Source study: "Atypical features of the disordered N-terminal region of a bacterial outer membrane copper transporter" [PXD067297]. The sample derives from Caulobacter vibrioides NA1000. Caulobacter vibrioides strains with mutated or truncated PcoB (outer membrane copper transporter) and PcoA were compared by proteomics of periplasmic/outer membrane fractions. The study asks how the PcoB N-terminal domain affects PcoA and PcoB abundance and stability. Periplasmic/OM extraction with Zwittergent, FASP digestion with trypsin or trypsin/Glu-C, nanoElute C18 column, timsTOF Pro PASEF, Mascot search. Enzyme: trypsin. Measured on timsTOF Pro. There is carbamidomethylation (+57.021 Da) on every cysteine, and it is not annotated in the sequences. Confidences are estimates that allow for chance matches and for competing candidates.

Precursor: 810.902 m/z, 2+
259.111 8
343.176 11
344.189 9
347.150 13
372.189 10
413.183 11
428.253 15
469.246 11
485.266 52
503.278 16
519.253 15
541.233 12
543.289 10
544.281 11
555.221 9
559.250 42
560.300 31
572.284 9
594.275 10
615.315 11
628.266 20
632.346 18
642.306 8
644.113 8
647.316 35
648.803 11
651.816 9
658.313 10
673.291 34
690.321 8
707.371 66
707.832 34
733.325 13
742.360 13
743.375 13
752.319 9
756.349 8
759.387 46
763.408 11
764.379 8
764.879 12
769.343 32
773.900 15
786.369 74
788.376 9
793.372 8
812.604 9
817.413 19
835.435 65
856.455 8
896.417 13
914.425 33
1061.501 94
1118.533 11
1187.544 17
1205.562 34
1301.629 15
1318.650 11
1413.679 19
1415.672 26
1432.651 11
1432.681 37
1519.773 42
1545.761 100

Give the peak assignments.
| m/z | ion |
|---|---|
| 1545.76 | b14 |
| 1061.50 | b9 |
| 786.37 | b7 |
| 707.37 | y7 |
| 835.44 | y8 |
| 485.27 | y5-H2O |
| 559.25 | b5 |
| 1432.68 | b13 |
| 673.29 | b6 |
| 1205.56 | b11 |
| 914.43 | b8 |
| 769.34 | b7-NH3 |
| 560.30 | y6 |
| 1415.67 | b13-NH3 |
| 817.41 | y8-H2O |
| 1187.54 | b11-H2O |
| 503.28 | y5 |
| 1301.63 | b12-NH3 |
| 428.25 | internal-SLNI |
| 896.42 | b8-H2O |
| 541.23 | b5-H2O |
| 1318.65 | b12 |
| 1118.53 | b10 |
| 413.18 | b4-H2O |
| 372.19 | internal-GSLN |

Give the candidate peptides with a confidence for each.
SQSQQNIQFGSLNIG, 99%

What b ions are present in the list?
b5, b6, b7, b8, b9, b10, b11, b12, b13 and b14.

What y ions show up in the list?
y5, y6, y7 and y8.